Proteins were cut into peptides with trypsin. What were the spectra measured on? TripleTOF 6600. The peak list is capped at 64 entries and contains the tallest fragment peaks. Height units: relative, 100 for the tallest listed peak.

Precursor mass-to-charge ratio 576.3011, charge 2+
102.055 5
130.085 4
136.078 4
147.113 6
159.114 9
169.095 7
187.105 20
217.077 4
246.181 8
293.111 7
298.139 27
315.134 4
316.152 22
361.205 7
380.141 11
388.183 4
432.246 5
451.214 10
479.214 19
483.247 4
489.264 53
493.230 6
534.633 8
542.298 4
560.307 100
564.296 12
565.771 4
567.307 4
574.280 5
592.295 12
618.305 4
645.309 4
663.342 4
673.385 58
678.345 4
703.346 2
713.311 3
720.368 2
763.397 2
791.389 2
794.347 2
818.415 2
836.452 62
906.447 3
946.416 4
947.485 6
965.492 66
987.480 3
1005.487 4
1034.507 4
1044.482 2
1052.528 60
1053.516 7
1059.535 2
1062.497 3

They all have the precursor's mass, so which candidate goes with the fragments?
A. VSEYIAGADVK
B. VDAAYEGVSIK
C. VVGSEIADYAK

A, peptide VSEYIAGADVK.

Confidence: high, 99%
Peaks accounted for: 147.11 y1, 246.18 y2, 361.21 y3, 432.25 y4, 489.26 y5, 560.31 y6, 673.39 y7, 836.45 y8, 965.49 y9, 483.25 y9^2, 1052.53 y10, 187.11 b2, 316.15 b3, 479.21 b4, 592.30 b5, 663.34 b6, 720.37 b7, 791.39 b8, 1005.49 b10, 130.09 y1-NH3, 542.30 y6-H2O, 947.49 y9-H2O, 1034.51 y10-H2O, 169.10 b2-H2O, 298.14 b3-H2O, 574.28 b5-H2O, 987.48 b10-H2O, 159.11 a2, 763.40 a8, 567.31 precursor-H2O^2, 293.11 int(EY), 493.23 int(SEYI), 102.06 Imm-E, 136.08 Imm-Y